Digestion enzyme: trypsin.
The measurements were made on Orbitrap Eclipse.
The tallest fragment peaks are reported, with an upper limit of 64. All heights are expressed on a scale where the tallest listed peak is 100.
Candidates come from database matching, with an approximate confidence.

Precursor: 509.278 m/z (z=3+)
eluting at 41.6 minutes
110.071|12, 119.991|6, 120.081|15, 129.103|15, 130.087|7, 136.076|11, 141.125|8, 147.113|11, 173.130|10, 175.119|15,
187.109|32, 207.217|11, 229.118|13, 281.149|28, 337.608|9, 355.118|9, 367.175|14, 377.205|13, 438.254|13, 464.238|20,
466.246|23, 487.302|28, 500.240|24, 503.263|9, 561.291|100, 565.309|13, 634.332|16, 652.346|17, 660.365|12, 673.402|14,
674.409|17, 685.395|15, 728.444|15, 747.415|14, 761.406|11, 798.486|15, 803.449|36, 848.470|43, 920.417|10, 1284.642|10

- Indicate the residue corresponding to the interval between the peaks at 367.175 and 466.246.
  Spacing 99.071 -> valine (V), residue mass 99.068.

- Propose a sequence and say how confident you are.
  TGAHVVSLTVPSTEK
Probability: 0.99
Lower-ranked matches: none

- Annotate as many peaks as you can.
  110.071 is imm H | 129.103 is y1-H2O | 130.087 is y1-NH3 | 147.113 is y1 | 187.109 is internal VS | 281.149 is y5²⁺ | 367.175 is b4 | 377.205 is y3 | 464.238 is y4 | 466.246 is b5 | 561.291 is y5 | 565.309 is b6 | 634.332 is b7-H2O | 652.346 is b7 | 660.365 is y6 | 747.415 is b8-H2O | 761.406 is y7 | 848.470 is b9-H2O

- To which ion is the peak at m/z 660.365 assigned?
  The m/z 660.365 peak is y6, meaning the last 6 residues (VPSTEK), charge 1+.

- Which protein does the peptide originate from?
  Peptidase M16 inactive domain-containing protein (TGME49_227948, S8G6E0), residues 232 to 246.

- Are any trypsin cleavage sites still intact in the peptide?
  The peptide contains none.